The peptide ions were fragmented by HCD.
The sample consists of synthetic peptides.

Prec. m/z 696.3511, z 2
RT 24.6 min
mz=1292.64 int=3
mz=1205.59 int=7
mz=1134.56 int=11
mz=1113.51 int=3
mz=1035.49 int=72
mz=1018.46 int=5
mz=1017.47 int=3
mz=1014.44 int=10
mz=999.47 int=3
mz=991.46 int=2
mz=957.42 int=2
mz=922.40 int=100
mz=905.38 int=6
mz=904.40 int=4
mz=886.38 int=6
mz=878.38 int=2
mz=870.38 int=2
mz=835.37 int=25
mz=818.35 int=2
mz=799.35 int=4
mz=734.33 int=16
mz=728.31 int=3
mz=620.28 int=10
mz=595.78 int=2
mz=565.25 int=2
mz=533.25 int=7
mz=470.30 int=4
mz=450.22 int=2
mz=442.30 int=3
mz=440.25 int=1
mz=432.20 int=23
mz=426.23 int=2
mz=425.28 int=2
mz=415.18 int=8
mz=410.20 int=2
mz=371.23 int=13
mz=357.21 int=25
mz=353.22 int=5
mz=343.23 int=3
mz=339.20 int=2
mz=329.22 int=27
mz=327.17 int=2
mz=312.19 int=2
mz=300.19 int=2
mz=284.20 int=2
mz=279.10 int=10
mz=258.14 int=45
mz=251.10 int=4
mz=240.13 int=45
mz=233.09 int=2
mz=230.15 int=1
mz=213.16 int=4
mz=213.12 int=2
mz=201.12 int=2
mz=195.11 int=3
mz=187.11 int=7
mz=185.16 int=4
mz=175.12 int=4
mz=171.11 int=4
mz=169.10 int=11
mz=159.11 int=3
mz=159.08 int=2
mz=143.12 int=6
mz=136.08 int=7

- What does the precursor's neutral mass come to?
  Computed: 1390.688 Da. Method: (m/z − 1.00728) × 2.

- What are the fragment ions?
  175.12 is y1, 432.20 is y3, 533.25 is y4, 620.28 is y5, 734.33 is y6, 835.37 is y7, 922.40 is y8, 1035.49 is y9, 1134.56 is y10, 1205.59 is y11, 1292.64 is y12, 187.11 is b2, 258.14 is b3, 357.21 is b4, 470.30 is b5, 415.18 is y3-NH3, 818.35 is y7-NH3, 904.40 is y8-H2O, 905.38 is y8-NH3, 1017.47 is y9-H2O, 1018.46 is y9-NH3, 169.10 is b2-H2O, 240.13 is b3-H2O, 339.20 is b4-H2O, 159.11 is a2, 230.15 is a3, 329.22 is a4, 442.30 is a5, 143.12 is int. AV-CO, 159.08 is int. SA, 171.11 is int. AV, 185.16 is int. VI-CO, 201.12 is int. IS, 213.16 is int. VI, 284.20 is int. AVI, 300.19 is int. VIS, 371.23 is int. SAVI

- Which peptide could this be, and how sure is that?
  VSAVISTNSTPC[Carbamidomethyl]R
Est. probability: 99%
Likely co-fragmented peptide: YDVGSAAYDTSDK (2+, m/z 696.30): 279.10 is b2, 450.22 is y4, 565.25 is y5, 728.31 is y6, 799.35 is y7, 870.38 is y8, 957.42 is y9, 1014.44 is y10, 1113.51 is y11